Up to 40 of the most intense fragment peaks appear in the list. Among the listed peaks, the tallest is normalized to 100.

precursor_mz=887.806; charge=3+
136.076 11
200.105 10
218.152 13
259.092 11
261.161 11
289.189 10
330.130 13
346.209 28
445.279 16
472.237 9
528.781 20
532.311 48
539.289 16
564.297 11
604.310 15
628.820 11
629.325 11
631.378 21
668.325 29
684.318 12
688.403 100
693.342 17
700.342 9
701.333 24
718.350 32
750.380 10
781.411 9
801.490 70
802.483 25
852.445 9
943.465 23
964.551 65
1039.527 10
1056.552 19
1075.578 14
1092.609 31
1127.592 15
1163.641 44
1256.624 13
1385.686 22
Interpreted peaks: 218.152 y2 +AK | 289.189 y3 +A | 346.209 y4 +G | 445.279 y5 +V | 532.311 y6 +S | 631.378 y7 +V | 688.403 y8 +G | 801.490 y9 +L | 964.551 y10 +Y | 1092.609 y11 +Q | 1163.641 y12 +A | 261.161 b2 +IF | 604.310 b6 | 718.350 b7 +N | 943.465 b9 +PQ | 1056.552 b10 +L | 1127.592 b11 +A | 1256.624 b12 +E | 1385.686 b13 +E | 1075.578 y11-NH3 | 700.342 b7-H2O | 701.333 b7-NH3 | 1039.527 b10-NH3 | 200.105 internal-AQ | 259.092 internal-EE | 330.130 internal-AEE | 668.325 internal-PQLAEE | 136.076 Imm-Y
Rank 1: IFTGNANPQLAEEIAQYLGVSVGAAK
ID confidence: high
PTMs: none; Formula: C119H189N31O38; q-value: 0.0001; Protein match: Ribose-phosphate pyrophosphokinase (prs, A0A1M6CUL5); Position in protein: 30-55; Stretches of unproven order: I1-F2, T3-A6, P8-Q9, A25-K26

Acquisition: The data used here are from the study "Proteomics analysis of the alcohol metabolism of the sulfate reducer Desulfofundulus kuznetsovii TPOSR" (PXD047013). The sample was obtained from Desulfofundulus sp. TPOSR. Cell pellets sonicated in Tris-HCl, reduced (DTT), denatured (urea), alkylated (acrylamide), protein aggregation capture on magnetic beads, trypsin digestion, C8 cleanup; nanoLC C18 50 min gradient, Orbitrap Exploris 480 MS/MS, label-free quantification. Recorded for this sample: strain: TPOSR (DSM 110707); genome: GCF_011393055.1; material: cells; treatment: lactate (20 mM) as electron donor; time: mid-exponential phase. Digestion protease: trypsin. Instrument used: Orbitrap Exploris 480. Fragmentation used: HCD.